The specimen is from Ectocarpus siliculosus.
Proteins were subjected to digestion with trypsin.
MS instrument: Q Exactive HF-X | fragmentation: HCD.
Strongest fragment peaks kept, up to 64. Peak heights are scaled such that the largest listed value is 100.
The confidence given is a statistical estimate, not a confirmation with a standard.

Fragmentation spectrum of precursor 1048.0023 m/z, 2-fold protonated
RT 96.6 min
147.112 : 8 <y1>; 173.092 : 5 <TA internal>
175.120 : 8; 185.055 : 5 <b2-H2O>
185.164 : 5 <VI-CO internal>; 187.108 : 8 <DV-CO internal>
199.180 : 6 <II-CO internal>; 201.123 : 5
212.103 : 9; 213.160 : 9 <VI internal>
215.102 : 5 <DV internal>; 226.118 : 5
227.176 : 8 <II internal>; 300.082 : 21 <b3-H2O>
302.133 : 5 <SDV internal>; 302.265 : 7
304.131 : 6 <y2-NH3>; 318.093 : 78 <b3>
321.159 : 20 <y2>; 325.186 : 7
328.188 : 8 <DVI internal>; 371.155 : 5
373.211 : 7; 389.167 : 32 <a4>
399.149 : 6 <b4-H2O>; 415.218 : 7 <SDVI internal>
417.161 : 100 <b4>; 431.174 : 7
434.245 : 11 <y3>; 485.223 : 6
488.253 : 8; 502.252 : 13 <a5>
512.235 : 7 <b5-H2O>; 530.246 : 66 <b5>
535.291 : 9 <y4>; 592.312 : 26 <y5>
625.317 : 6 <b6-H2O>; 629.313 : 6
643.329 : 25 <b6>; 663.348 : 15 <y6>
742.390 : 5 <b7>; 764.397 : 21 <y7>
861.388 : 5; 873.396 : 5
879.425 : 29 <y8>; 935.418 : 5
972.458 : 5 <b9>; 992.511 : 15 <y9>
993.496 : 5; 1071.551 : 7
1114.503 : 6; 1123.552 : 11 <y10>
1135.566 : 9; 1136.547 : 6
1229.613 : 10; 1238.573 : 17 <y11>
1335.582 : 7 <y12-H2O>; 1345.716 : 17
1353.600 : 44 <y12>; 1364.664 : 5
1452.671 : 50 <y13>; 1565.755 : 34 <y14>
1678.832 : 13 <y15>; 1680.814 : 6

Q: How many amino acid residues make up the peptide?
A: Number of residues: 19.

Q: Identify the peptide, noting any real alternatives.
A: DSDVIIVDDMIDTAGTLC(pam)K, 90%

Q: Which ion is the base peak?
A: The ion b4 accounts for m/z 417.161: the first 4 residues (DSDV), charge 1+.

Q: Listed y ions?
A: y1, y2, y3, y4, y5, y6, y7, y8, y9, y10, y11, y12, y13, y14 and y15.

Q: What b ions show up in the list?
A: b3, b4, b5, b6, b7 and b9.